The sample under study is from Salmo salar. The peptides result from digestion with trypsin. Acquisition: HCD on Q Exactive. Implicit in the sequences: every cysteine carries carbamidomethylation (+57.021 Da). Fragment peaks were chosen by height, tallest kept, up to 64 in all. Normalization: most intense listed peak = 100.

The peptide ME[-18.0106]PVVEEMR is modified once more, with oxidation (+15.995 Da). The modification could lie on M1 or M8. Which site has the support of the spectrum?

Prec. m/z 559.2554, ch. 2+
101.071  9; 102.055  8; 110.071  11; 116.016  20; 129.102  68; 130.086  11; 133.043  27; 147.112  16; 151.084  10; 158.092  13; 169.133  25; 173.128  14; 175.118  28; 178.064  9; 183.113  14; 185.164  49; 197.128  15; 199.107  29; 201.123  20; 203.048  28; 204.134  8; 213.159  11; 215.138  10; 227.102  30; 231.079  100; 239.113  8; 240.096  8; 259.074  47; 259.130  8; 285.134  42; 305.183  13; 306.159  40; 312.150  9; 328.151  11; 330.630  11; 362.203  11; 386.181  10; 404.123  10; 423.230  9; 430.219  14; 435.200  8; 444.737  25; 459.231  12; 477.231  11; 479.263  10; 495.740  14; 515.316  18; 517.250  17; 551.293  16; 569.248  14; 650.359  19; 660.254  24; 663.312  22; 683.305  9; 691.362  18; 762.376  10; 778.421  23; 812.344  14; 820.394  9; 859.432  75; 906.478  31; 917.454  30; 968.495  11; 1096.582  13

What is seen for b2 at 259.074, y2 at 306.159 and y7 at 859.432 fits M1 and does not fit M8. So it is M1: M[+15.9949]E[-18.0106]PVVEEMR.

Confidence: 0.90
Ions assigned:
| m/z | ion |
|---|---|
| 175.118 | y1 +R |
| 306.159 | y2 +M |
| 435.200 | y3 +E |
| 663.312 | y5 +VE |
| 762.376 | y6 +V |
| 859.432 | y7 +P |
| 430.219 | y7++ |
| 259.074 | b2 +M[+15.9949]E[-18.0106] |
| 683.305 | b6 |
| 812.344 | b7 +E |
| 158.092 | y1-NH3 |
| 231.079 | a2 |
| 102.055 | immonium E |